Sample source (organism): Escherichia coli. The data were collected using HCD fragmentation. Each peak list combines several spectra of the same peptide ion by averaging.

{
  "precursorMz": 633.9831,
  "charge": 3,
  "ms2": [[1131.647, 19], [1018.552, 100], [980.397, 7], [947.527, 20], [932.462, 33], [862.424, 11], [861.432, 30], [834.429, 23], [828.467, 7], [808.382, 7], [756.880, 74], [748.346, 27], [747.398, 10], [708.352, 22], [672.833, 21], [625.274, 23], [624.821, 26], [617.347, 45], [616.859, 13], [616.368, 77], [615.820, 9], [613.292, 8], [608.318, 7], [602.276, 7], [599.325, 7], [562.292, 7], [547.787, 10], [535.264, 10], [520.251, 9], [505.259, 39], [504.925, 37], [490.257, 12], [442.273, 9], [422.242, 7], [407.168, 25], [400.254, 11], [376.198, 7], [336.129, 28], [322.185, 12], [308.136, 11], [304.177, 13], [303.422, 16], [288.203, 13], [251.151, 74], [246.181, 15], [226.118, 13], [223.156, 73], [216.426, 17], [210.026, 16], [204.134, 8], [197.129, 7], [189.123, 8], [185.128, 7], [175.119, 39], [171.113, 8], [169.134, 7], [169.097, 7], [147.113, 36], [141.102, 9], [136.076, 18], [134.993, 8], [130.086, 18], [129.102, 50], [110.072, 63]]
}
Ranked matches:
1. E[Glu->pyro-Glu]YLPASYHEGSKNPVAR	0.90
Modified residues: cyclisation to pyroglutamate on E1
Matched intensity: 23%
Bonds covered: 6 of 16
Species: Escherichia coli
Fragment ions:
m/z 756.88: y14 2+
m/z 110.07: Imm-H
m/z 505.26: y14 3+ isotope
m/z 175.12: y1
m/z 504.93: y14 3+
m/z 708.35: y13 2+
m/z 136.08: Imm-Y
m/z 547.79: y10 2+
m/z 442.27: y4
m/z 828.47: y8